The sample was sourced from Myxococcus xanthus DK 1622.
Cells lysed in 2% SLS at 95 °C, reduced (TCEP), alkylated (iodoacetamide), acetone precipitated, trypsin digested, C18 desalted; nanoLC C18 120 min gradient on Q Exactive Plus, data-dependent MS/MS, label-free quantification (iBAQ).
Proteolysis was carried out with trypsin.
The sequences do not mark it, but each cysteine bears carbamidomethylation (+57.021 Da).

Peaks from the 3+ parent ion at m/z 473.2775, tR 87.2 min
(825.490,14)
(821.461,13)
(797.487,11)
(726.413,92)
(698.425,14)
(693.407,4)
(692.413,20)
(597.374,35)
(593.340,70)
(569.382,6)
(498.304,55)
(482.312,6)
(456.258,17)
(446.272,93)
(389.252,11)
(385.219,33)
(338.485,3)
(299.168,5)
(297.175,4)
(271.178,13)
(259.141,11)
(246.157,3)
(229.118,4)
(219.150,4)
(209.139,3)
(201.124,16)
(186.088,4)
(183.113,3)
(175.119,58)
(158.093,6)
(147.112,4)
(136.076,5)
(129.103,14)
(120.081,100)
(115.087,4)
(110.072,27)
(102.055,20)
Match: RLDLVEVFGLTR
Reliability: very strong
Modified residues: none | Formula: C64H108N18O18 | Theoretical neutral mass: 1416.8089 Da | Precursor mass error: +1.2 ppm | Bond coverage: 8 of 11 | Protein match: Transglutaminase-like superfamily domain protein (MXAN_5953, Q1CZT3) | Organism: Myxococcus xanthus | Stretches of unproven order: R1-D3, L10-T11
Fragment ions: 102.055 E immonium, 120.081 F immonium, 158.093 y1-17, 175.119 y1, 201.124 int. LD-28, 229.118 int. LD, 259.141 y2-17, 297.175 y5^2, 385.219 b3, 389.252 y3, 446.272 y4, 498.304 b4, 593.340 y5, 597.374 b5, 692.413 y6, 698.425 a6, 726.413 b6, 797.487 a7, 821.461 y7, 825.490 b7